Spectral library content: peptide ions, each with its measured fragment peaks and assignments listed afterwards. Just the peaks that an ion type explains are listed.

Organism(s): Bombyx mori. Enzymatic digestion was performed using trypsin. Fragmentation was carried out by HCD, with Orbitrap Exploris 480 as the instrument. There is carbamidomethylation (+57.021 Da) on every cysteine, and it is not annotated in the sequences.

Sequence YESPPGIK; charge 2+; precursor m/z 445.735
m/z:102.055 i:56 id:imm(E)
m/z:129.103 i:80 id:y1-H2O
m/z:130.086 i:35 id:y1-NH3
m/z:136.076 i:999 id:imm(Y)
m/z:147.113 i:62 id:y1
m/z:155.082 i:34 id:internal-PG
m/z:157.097 i:72 id:internal-SP-CO
m/z:185.092 i:63 id:internal-SP
m/z:265.119 i:329 id:a2
m/z:268.166 i:29 id:internal-PGI
m/z:293.114 i:119 id:b2
m/z:339.170 i:31 id:internal-SPPG
m/z:365.220 i:39 id:internal-PPGI
m/z:414.272 i:172 id:y4
m/z:511.325 i:256 id:y5
m/z:580.345 i:41 id:y6-H2O
m/z:598.356 i:342 id:y6
m/z:709.389 i:50 id:y7-H2O
m/z:727.401 i:84 id:y7
How sure: very strong

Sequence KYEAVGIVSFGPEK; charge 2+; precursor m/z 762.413
m/z:155.082 i:103 id:internal-GP
m/z:185.165 i:106 id:internal-IV-CO
m/z:213.161 i:121 id:internal-IV
m/z:227.103 i:105 id:internal-PE
m/z:264.172 i:80 id:a2
m/z:274.156 i:117 id:b2-H2O
m/z:275.137 i:93 id:b2-NH3
m/z:284.125 i:89 id:internal-GPE
m/z:292.166 i:234 id:b2
m/z:293.114 i:163 id:internal-YE
m/z:364.151 i:196 id:internal-YEA
m/z:373.209 i:385 id:y3
m/z:403.198 i:195 id:b3-H2O
m/z:421.212 i:166 id:b3
m/z:430.231 i:659 id:y4
m/z:492.249 i:156 id:b4
m/z:563.321 i:170 id:a5
m/z:577.299 i:349 id:y5
m/z:591.317 i:228 id:b5
m/z:648.341 i:94 id:b6
m/z:664.331 i:585 id:y6
m/z:860.486 i:104 id:b8
m/z:876.485 i:147 id:y8
m/z:933.506 i:999 id:y9
m/z:1032.577 i:392 id:y10
m/z:1103.612 i:417 id:y11
m/z:1214.643 i:83 id:y12-H2O
m/z:1232.658 i:554 id:y12
m/z:1395.722 i:365 id:y13
How sure: very strong

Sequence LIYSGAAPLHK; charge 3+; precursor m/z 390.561
m/z:129.103 i:219 id:y1-H2O
m/z:130.087 i:153 id:y1-NH3
m/z:136.076 i:999 id:imm(Y)
m/z:145.061 i:34 id:internal-SG
m/z:147.113 i:250 id:y1
m/z:199.181 i:440 id:a2
m/z:216.099 i:72 id:internal-SGA
m/z:223.108 i:191 id:internal-YS-CO
m/z:227.176 i:86 id:b2
m/z:247.659 i:61 id:y4++
m/z:249.160 i:110 id:internal-IY-CO
m/z:251.103 i:68 id:internal-YS
m/z:251.151 i:55 id:internal-LH
m/z:266.162 i:121 id:y2-H2O
m/z:277.154 i:30 id:internal-IY
m/z:284.172 i:224 id:y2
m/z:290.114 i:63 id:internal-YSG-H2O
m/z:308.125 i:30 id:internal-YSG
m/z:348.204 i:79 id:internal-PLH
m/z:379.161 i:36 id:internal-YSGA
m/z:397.258 i:51 id:y3
m/z:476.301 i:31 id:y4-H2O
m/z:494.311 i:312 id:y4
m/z:565.351 i:80 id:y5
m/z:636.385 i:30 id:y6
m/z:693.407 i:197 id:y7
m/z:780.438 i:281 id:y8
How sure: very strong

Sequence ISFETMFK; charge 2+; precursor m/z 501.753
m/z:120.081 i:713 id:imm(F)
m/z:129.103 i:221 id:y1-H2O
m/z:130.086 i:146 id:y1-NH3
m/z:147.113 i:283 id:y1
m/z:173.129 i:611 id:a2
m/z:183.114 i:42 id:b2-H2O
m/z:201.124 i:325 id:b2
m/z:205.101 i:30 id:internal-TM-CO
m/z:207.113 i:260 id:internal-SF-CO
m/z:213.087 i:84 id:internal-ET-H2O
m/z:231.098 i:61 id:internal-ET
m/z:233.096 i:117 id:internal-TM
m/z:235.108 i:179 id:internal-SF
m/z:249.124 i:110 id:internal-FE-CO
m/z:276.171 i:70 id:y2-H2O
m/z:277.119 i:165 id:internal-FE
m/z:294.182 i:570 id:y2
m/z:344.129 i:84 id:internal-ETM-H2O
m/z:360.155 i:106 id:internal-FET-H2O
m/z:362.142 i:45 id:internal-ETM
m/z:364.151 i:88 id:internal-SFE
m/z:378.168 i:207 id:internal-FET
m/z:380.165 i:36 id:internal-TMF
m/z:425.223 i:280 id:y3
m/z:465.200 i:219 id:internal-SFET
m/z:509.206 i:45 id:internal-FETM
m/z:526.272 i:453 id:y4
m/z:655.313 i:265 id:y5
m/z:802.383 i:498 id:y6
m/z:871.405 i:86 id:y7-H2O
m/z:889.415 i:999 id:y7
How sure: very strong

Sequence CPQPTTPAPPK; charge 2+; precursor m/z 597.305
m/z:129.103 i:354 id:y1-H2O
m/z:130.087 i:228 id:y1-NH3
m/z:133.043 i:102 id:a1
m/z:147.113 i:372 id:y1
m/z:198.124 i:53 id:internal-PQ-CO
m/z:226.119 i:179 id:internal-PQ
m/z:226.155 i:49 id:y2-H2O
m/z:230.095 i:84 id:a2
m/z:244.166 i:315 id:y2
m/z:258.091 i:129 id:b2
m/z:323.208 i:64 id:y3-H2O
m/z:341.220 i:999 id:y3
m/z:369.123 i:87 id:b3-NH3
m/z:386.150 i:414 id:b3
m/z:459.758 i:89 id:y9-H2O++
m/z:468.247 i:66 id:internal-PTTPA
m/z:509.311 i:173 id:y5
m/z:517.294 i:48 id:y10++
m/z:610.358 i:43 id:y6
m/z:667.287 i:53 id:b6-H2O
m/z:685.295 i:69 id:b6
m/z:808.459 i:780 id:y8
m/z:835.378 i:89 id:b8-H2O
m/z:853.391 i:176 id:b8
m/z:919.491 i:139 id:y9-NH3
m/z:936.519 i:66 id:y9
How sure: very strong